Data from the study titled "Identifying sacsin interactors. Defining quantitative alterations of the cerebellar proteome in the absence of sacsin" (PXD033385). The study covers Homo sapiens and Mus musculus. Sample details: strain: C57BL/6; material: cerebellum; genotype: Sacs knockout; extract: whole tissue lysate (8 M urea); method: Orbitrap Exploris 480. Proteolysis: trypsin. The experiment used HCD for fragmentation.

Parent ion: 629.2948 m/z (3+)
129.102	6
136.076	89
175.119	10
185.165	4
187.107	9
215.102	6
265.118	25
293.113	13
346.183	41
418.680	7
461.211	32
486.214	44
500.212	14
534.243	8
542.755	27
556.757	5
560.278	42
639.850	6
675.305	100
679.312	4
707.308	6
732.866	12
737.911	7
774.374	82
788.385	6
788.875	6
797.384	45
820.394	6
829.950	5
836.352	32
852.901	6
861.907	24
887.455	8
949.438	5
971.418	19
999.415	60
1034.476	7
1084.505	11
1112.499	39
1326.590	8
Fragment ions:
175.119	y1 +R
346.183	y3 +GN
461.211	y4 +D
560.278	y5 +V
675.305	y6 +D
774.374	y7 +V
887.455	y8 +L
732.866	y13^2+
797.384	y14^2+ +E
861.907	y15^2+ +E
293.113	b2 +YE
836.352	b7
418.680	b7^2+
999.415	b8 +Y
500.212	b8^2+
1112.499	b9 +L
556.757	b9^2+
1326.590	b11 +VD
788.385	y14-H2O^2+
788.875	y14-NH3^2+
852.901	y15-H2O^2+
265.118	a2
971.418	a8
1084.505	a9
187.107	VD-CO internal
215.102	VD internal
136.076	Imm-Y
Peptide call: YEESRGNYLVDVDGNR
Assignment confidence: 99%
Modifications: none
Molecular formula: C79H120N24O30
Mass error: +1.2 ppm
Backbone bonds with an ion: 11 of 15
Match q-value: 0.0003
Specificity: one end was not made by the enzyme
Residues whose order the peaks leave open: S4-N7, G14-N15